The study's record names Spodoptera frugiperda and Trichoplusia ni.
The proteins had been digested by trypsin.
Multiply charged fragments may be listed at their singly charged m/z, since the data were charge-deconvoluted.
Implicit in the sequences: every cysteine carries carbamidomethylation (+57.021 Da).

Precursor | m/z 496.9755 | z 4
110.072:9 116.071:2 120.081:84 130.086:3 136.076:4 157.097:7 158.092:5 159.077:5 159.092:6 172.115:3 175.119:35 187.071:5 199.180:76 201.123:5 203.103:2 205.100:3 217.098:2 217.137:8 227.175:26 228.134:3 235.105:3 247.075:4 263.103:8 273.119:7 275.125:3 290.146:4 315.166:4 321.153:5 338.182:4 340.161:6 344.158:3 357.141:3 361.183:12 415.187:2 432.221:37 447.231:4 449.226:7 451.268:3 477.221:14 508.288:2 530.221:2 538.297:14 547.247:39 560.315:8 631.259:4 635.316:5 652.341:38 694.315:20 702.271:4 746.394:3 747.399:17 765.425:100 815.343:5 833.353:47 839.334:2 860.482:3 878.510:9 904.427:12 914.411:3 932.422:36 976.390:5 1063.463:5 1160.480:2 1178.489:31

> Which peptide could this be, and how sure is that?
1. TTHHPSGDVMDIFDAADR [99%]

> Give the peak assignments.
110.07 imm H
120.08 imm F
158.09 y1-NH3
159.08 internal DA-CO
175.12 y1
187.07 internal DA
203.10 b2
247.08 internal MD
263.10 internal FD
273.12 y2-NH3
275.13 internal HH
290.15 y2
340.16 b3
344.16 y3-NH3
357.14 internal PSGD
361.18 y3
432.22 y4
449.23 a4
477.22 b4
530.22 y5-NH3
547.25 y5
694.32 y6
815.34 b8-H2O
833.35 b8
904.43 a9
914.41 b9-H2O
932.42 b9
1063.46 b10
1160.48 b11-H2O
1178.49 b11

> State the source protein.
aconitate hydratase (SFRICE_010945, A0A2H1V587, Spodoptera frugiperda), residues 792 to 809; the same sequence is also encoded elsewhere (other genes: 2).